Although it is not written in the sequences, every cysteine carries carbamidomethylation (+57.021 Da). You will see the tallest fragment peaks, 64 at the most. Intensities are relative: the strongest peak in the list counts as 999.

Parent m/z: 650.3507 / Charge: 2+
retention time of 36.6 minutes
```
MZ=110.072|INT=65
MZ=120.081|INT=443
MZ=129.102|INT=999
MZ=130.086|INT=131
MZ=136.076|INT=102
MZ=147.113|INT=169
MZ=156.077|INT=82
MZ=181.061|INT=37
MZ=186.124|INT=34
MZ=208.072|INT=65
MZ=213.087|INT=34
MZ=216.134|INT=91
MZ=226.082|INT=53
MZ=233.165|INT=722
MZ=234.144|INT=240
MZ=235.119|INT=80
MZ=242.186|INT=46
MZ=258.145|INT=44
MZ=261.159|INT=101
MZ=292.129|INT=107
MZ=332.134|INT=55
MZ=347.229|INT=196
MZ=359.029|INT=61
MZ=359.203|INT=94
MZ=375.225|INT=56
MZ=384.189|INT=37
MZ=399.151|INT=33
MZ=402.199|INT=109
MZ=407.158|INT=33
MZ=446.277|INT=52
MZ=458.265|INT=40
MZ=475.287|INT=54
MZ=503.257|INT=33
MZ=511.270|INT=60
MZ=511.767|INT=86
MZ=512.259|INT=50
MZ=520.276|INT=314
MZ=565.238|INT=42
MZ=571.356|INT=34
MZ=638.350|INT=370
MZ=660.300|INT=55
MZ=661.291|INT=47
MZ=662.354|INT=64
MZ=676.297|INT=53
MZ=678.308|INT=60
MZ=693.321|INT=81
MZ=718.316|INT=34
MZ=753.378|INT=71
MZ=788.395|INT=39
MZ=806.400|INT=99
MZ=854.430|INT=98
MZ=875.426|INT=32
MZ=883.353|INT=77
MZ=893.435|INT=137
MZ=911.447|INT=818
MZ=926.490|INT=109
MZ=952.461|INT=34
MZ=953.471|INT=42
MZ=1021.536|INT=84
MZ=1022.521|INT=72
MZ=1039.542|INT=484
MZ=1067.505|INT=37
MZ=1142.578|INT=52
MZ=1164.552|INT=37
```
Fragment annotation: y1 (147.113) | y2 (234.144) | y3 (347.229) | y4 (475.287) | y5 (638.350) | y6 (753.378) | y7 (854.430) | y8 (911.447) | y9 (1039.542) | y9^2 (520.276) | b2 (261.159) | b4 (446.277) | b6 (662.354) | b8 (953.471) | y1-H2O (129.102) | y1-NH3 (130.086) | y2-H2O (216.134) | y4-NH3 (458.265) | y8-H2O (893.435) | y9-H2O (1021.536) | y9-NH3 (1022.521) | y9-H2O^2 (511.270) | a2 (233.165) | int(KG) (186.124) | int(IK) (242.186) | int(YQ) (292.129) | int(KGTD) (402.199) | int(DYQ) (407.158) | imm. F (120.081) | imm. Y (136.076)
Sequence: FIKGTDYQLSK, 99%
Mods: none; Elemental formula: C60H94N14O18; Calculated mass: 1298.6871 Da; Precursor error: -0.2 ppm; Backbone bonds with an ion: 9 of 10; Protein match: Tyrosine--tRNA ligase, cytoplasmic (YARS1, P54577); Protein positions: 117-127; Organism: Homo sapiens; Observed mass: 1298.687 Da; Residues whose order the peaks leave open: F1-I2

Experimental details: The material is from Homo sapiens. The proteins were cleaved with trypsin. Fragmentation by HCD.